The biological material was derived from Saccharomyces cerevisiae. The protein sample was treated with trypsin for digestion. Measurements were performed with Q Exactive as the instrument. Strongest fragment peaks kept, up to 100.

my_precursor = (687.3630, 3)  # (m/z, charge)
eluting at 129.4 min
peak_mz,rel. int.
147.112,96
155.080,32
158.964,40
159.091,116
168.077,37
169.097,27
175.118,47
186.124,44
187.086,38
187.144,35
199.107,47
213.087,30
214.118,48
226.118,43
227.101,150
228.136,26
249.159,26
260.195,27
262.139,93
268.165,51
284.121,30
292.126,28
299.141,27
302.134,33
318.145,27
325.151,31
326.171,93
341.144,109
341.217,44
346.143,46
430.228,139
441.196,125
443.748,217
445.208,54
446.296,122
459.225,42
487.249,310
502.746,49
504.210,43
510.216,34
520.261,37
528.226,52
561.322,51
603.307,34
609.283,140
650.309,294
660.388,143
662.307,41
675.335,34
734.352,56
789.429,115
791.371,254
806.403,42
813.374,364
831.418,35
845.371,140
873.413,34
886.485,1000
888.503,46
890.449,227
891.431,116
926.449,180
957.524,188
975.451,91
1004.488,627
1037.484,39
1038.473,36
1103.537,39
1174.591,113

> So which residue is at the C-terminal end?
The residue is lysine (K).

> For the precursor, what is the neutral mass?
The calculation (m/z − 1.00728) × 3 returns 2059.067 Da.

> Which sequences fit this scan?
#1 KPMYVDGVNVAPEVDSVLK, 99%

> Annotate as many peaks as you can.
886.485 y8
1004.488 b9
791.371 b7
890.449 b8
443.748 y8++
957.524 y9
227.101 PE internal
660.388 y6
441.196 PEVD internal
446.296 y4
789.429 y7
1174.591 b11
147.112 y1
326.171 PEV internal
734.352 b6
528.226 PEVDS internal
561.322 y5
268.165 VAP internal
502.746 b9++
214.118 VN internal
199.107 PE-CO internal
186.124 VN-CO internal
1103.537 b10
520.261 b4
873.413 b8-NH3
302.134 VDS internal
284.121 VDS-H2O internal
169.097 AP internal
260.195 y2

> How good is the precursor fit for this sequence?
The theoretical m/z is 687.3626, which gives an error of +0.6 ppm.

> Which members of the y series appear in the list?
y1, y2, y4, y5, y6, y7, y8 and y9.